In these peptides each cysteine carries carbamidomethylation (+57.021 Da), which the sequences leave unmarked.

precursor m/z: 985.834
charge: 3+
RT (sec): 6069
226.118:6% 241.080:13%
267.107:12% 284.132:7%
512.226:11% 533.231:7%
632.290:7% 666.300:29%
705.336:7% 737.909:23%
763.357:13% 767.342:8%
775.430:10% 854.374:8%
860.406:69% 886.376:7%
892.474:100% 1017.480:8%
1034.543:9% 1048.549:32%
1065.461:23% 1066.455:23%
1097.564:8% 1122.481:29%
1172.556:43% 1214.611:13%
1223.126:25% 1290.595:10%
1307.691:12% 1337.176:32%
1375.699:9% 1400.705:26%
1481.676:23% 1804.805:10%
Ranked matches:
#1 RRATLGPTPTTPPQPPDPSQPPPGPMQH (high)
Modifications: none | Calculated monoisotopic mass: 2954.4821 Da | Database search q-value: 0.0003 | Order not shown by the fragments: R1-Q14, P15-D17, P18-Q20, P23-G24, P25-M26
Fragment matches: y2 at 284.132, y4 at 512.226, y6 at 666.300, y7 at 763.357, y8 at 860.406, y11 at 1172.556, y14 at 1481.676, b14(2+) at 737.909, b17(2+) at 892.474, b20(2+) at 1048.549, b27(2+) at 1400.705, y2-NH3 at 267.107, internal-PQ at 226.118

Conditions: Species in the dataset: Macaca mulatta and Rattus norvegicus. The enzyme used for digestion was trypsin. Mass spectrometer used: Q Exactive.